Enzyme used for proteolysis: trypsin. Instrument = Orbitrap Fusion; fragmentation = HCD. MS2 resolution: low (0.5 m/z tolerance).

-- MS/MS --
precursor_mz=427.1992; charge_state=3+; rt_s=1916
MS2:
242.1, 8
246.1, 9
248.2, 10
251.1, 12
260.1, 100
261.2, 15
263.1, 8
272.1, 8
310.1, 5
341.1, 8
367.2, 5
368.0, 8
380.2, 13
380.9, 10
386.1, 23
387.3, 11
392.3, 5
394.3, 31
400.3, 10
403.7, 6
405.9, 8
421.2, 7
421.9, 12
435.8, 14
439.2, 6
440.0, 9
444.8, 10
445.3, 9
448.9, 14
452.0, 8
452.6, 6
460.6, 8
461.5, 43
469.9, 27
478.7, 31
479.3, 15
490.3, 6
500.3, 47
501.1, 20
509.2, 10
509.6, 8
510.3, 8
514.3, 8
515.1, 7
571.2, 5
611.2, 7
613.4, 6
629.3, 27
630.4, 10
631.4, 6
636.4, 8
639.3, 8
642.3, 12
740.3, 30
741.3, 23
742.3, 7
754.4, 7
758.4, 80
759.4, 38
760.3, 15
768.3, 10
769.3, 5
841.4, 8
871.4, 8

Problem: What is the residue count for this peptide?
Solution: Number of residues: 10.

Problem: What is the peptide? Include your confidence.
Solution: DM(ox)EELRDDIK - 95%

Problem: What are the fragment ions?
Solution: [(242.1, "y2-18"), (260.1, "y2"), (263.1, "b2"), (380.2, "y6^2"), (392.3, "b3"), (490.3, "y4"), (500.3, "y8-18^2"), (509.2, "y8^2")]

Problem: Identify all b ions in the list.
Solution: b2 and b3.